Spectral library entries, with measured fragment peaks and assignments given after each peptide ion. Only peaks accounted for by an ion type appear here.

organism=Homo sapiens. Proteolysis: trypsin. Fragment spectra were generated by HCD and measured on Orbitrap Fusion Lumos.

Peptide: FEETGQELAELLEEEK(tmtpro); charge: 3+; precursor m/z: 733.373
120.081 17 immonium F
199.180 9 internal-LL-28
201.087 12 internal-AE
213.087 9 internal-ET-18
215.139 16 internal-EL-28
227.175 4 internal-LL
231.097 7 internal-ET
241.082 20 internal-EE-18
243.134 18 internal-EL
249.123 19 a2
259.092 15 internal-EE
277.118 15 b2
281.679 11 y2-18^2+
287.135 5 internal-TGQ
305.214 12 whole tag
314.171 11 internal-ELA
356.217 5 internal-ELL
372.176 5 internal-LEE
406.160 8 b3
416.177 8 internal-ETGQ
451.320 100 y1
507.208 5 b4
562.352 13 y2-18
580.362 68 y2
691.395 14 y3-18
692.288 7 b6
709.405 60 y3
803.319 5 b7-18
820.437 19 y4-18
821.330 20 b7
838.447 51 y4
916.403 4 b8-18
934.413 11 b8
951.531 17 y5
987.434 6 b9-18
988.434 6 b9-18 13C
1005.450 12 b9
1116.482 5 b10-18
1134.492 22 b10
1247.577 6 b11
1248.580 6 b11 13C
How sure: 99%

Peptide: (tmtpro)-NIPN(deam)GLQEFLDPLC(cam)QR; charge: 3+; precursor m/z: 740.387
120.081 13 immonium F
419.257 24 b1
504.346 12 a2
511.251 10 internal-PN(deam)GLQ
532.342 61 b2
673.344 100 y5
788.371 19 y6
801.442 29 b5
901.456 15 y7
914.526 19 b6
1048.523 12 y8
How sure: 95%

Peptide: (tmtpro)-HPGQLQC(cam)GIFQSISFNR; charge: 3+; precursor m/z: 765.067
110.071 4 immonium H
120.081 9 immonium F
175.119 9 y1
276.134 5 internal-FQ
283.139 24 internal-PGQ
298.677 15 b3^2+
305.214 8 whole tag
331.143 5 internal-C(cam)GI
362.706 69 b4^2+
396.223 6 internal-PGQL
414.278 21 a1
419.248 25 b5^2+
436.229 4 y3
442.273 100 b1
483.278 24 b6^2+
523.262 18 y4
524.283 5 internal-PGQLQ
563.292 7 b7^2+
583.290 5 b8-17^2+
591.804 24 b8^2+
596.348 12 b3
636.346 9 y5
639.832 4 b9-17^2+
648.346 7 b9^2+
696.409 4 a4
723.378 33 y6
724.405 13 b4
833.425 4 y7-18
834.411 8 y7-17
837.490 10 b5
851.436 26 y7
965.547 7 b6
981.480 4 y8-17
998.504 66 y8
1111.587 12 y9
1168.609 37 y10
1182.599 4 b8
1311.615 5 y11-17
1328.640 41 y11
1439.674 12 y12-17
1456.699 17 y12
1569.782 7 y13
How sure: 99%